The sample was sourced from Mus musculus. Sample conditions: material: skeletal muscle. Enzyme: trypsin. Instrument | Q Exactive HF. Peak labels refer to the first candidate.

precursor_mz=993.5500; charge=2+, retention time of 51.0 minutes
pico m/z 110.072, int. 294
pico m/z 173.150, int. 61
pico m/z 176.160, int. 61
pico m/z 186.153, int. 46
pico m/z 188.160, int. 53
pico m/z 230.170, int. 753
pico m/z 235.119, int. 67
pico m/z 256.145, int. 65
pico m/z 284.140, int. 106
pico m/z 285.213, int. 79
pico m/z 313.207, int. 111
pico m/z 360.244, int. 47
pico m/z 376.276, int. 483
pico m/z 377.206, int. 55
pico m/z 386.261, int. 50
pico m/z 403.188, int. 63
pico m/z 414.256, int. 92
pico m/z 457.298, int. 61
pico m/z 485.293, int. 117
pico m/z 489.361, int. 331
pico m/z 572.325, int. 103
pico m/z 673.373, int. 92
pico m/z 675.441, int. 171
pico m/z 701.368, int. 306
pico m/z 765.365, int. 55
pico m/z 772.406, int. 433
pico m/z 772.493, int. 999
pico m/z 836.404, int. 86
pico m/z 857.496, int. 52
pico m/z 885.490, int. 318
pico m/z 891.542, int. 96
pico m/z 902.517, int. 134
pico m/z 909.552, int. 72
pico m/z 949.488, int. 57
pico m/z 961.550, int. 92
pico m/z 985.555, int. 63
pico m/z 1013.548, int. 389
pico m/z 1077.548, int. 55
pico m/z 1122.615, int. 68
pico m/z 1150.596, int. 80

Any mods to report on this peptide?
Yes, a TMT 6/10/11-plex tag on the N-terminus, oxidation on M1 and a TMT 6/10/11-plex tag on K13.

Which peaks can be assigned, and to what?
376.276 y1 +K(tmt); 489.361 y2 +L; 675.441 y3 +W; 772.493 y4 +P; 909.552 y5 +H; 377.206 b1 +(tmt)-M(ox); 765.365 b5; 836.404 b6 +A; 949.488 b7 +L; 1077.548 b8 +Q; 414.256 b2-CH4SO; 485.293 b3-CH4SO; 572.325 b4-CH4SO; 701.368 b5-CH4SO; 772.406 b6-CH4SO; 885.490 b7-CH4SO; 1013.548 b8-CH4SO; 961.550 precursor-CH4SO^2; 110.072 imm. H; 230.170 tag ion

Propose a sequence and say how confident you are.
(tmt)-M(ox)TASEALQHPWLK(tmt) - 0.99